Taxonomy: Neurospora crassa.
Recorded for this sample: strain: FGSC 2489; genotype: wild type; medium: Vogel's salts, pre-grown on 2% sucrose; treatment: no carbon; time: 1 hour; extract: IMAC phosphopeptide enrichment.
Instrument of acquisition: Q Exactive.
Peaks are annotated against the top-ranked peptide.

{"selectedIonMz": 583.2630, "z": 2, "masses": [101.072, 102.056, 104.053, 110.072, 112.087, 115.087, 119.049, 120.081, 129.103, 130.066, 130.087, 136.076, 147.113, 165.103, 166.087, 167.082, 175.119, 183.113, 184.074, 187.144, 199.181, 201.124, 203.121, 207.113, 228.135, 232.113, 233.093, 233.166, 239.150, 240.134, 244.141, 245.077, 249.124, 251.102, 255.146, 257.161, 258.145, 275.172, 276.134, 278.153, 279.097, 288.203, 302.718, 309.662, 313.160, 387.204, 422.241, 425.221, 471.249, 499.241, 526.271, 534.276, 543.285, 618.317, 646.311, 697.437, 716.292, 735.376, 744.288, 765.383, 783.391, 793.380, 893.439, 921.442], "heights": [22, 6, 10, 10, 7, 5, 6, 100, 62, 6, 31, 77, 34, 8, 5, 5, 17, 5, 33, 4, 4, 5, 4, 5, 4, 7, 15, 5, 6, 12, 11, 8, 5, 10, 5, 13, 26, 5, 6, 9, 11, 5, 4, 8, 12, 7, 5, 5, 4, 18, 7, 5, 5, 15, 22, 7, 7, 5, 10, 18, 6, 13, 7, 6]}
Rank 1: none found
Neutral mass: 1164.511 Da